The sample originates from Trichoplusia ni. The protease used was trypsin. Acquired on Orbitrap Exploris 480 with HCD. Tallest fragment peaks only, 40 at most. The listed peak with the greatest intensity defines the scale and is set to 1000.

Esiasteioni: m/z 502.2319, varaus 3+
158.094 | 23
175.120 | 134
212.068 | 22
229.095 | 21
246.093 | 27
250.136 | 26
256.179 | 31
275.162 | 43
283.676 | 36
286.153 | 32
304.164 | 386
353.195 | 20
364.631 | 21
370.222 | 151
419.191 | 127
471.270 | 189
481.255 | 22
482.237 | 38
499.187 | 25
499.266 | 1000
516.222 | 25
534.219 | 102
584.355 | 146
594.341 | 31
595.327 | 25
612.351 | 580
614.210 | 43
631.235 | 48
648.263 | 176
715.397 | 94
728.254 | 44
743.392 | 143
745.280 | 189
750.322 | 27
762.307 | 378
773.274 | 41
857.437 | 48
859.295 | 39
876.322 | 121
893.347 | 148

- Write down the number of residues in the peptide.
  Peptide length = 12 residues.

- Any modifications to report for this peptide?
  No reportable modification.

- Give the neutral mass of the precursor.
  The expression (m/z − 1.00728) × 3 evaluates to 1503.674 Da.

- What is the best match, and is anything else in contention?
  RVNELMNNDDER
Chance of being right: 99%

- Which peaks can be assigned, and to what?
  y1: 175.120
y2: 304.164
y3: 419.191
y4: 534.219
y5: 648.263
y6: 762.307
y7: 893.347
b2: 256.179
b3: 370.222
b4: 499.266
b4++: 250.136
b5: 612.351
b6: 743.392
b7: 857.437
y1-NH3: 158.094
y2-H2O: 286.153
y5-NH3: 631.235
y6-NH3: 745.280
y7-NH3: 876.322
b3-NH3: 353.195
b4-H2O: 481.255
b4-NH3: 482.237
b5-H2O: 594.341
b5-NH3: 595.327
a4: 471.270
a5: 584.355
a6: 715.397
int. NN: 229.095
int. MN: 246.093

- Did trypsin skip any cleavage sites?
  Missed cleavage count: 1; located after R1.

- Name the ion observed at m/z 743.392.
  What appears at m/z 743.392 is b6, namely the first 6 residues (RVNELM), charge 1+.

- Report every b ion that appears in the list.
  b2, b3, b4, b5, b6 and b7.

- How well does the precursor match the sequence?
  Calculated m/z 502.2318 implies an error of +0.2 ppm.